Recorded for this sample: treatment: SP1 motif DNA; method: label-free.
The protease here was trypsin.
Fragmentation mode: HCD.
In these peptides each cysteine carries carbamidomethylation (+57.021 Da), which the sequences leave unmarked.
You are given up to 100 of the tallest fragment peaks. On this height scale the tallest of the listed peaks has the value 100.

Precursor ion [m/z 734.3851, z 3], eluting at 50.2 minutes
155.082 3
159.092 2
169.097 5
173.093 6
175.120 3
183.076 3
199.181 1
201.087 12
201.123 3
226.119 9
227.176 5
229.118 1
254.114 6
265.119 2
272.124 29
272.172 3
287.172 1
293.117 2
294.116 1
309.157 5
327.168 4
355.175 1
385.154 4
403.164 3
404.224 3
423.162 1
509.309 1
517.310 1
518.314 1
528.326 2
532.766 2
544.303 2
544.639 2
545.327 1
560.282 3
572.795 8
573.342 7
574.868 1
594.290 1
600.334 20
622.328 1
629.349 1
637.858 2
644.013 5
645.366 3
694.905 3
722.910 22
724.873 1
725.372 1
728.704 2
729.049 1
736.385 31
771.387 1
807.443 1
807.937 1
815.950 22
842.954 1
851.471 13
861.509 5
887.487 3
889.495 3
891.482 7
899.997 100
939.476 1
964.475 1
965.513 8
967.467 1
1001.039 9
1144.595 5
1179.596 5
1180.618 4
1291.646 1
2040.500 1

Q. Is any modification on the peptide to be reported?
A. Modifications to report: none.

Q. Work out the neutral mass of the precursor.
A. 2200.133 Da, from (m/z − 1.00728) × 3.

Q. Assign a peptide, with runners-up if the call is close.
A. EAAMPAWGLEQRPHVAGKPR (prob. 0.99)

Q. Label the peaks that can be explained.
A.
y1+	175.120
y2+	272.172
y5+	528.326
y8+	861.509
y9++	509.309
y10++	573.342
y11++	637.858
y13++	722.910
y14++	815.950
y15++	851.471
y16++	899.997
y17++	965.513
y17+++	644.013
y18++	1001.039
b2+	201.087
b3+	272.124
b4+	403.164
y11-NH3++	629.349
y14-NH3++	807.443
y15-NH3++	842.954
y16-NH3++	891.482
b2-H2O+	183.076
b3-H2O+	254.114
b4-H2O+	385.154
a2+	173.093
prec-NH3+++	728.704
internal PA	169.097
internal PAW	355.175
imm W	159.092
y14-NH3++ 13C	807.937